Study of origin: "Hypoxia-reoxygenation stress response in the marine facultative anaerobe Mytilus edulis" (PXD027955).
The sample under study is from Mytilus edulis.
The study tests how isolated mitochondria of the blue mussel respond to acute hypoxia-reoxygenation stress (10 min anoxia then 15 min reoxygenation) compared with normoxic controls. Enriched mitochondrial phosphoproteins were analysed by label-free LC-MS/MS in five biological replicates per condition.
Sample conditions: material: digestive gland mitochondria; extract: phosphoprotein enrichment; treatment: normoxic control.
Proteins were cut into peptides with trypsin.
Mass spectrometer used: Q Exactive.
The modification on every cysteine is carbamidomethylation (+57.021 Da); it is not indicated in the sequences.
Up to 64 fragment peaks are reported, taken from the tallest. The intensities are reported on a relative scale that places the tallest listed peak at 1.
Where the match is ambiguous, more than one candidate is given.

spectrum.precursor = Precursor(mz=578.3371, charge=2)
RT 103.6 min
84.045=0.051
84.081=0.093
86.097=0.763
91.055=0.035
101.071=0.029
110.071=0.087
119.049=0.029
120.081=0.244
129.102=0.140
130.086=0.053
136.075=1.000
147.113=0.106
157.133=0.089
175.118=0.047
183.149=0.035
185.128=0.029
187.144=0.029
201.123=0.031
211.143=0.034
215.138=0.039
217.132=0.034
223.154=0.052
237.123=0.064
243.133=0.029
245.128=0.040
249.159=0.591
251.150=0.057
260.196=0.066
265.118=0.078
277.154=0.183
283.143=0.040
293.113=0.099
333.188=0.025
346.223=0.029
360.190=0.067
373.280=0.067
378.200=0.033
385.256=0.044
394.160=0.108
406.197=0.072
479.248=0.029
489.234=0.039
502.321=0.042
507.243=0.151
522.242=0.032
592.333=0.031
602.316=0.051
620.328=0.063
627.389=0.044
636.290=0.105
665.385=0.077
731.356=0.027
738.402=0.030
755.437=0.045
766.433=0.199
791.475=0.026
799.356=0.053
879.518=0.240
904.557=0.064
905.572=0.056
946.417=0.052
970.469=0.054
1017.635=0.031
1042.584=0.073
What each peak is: y1 +K 147.113; y2 +L 260.196; y3 +L 373.280; y4 +E 502.321; y5 +Y 665.385; y6 +T 766.433; y7 +L 879.518; y8 +Y 1042.584; b2 +LY 277.154; y1-H2O 129.102; y1-NH3 130.086; a2 249.159; int(LT-CO) 187.144; int(LT) 215.138; int(TY-CO) 237.123; int(EL) 243.133; int(TY) 265.118; int(YE) 293.113; int(YLT-H2O) 360.190; int(YLT) 378.200; int(TYE) 394.160; int(YEL) 406.197; int(LTYE) 507.243; imm. E-H2O 84.045; imm. K-NH3 84.081; imm. L/I 86.097; imm. Y 136.075
Rank 1: LYLTYELLK, very strong
PTMs: none
Matched intensity: 71%
Backbone bonds with an ion: 8 of 8
From protein: Lon protease homolog, mitochondrial (MEDL_41939, A0A8S3T6C9)
Neutral mass: 1154.660 Da
Order not shown by the fragments: none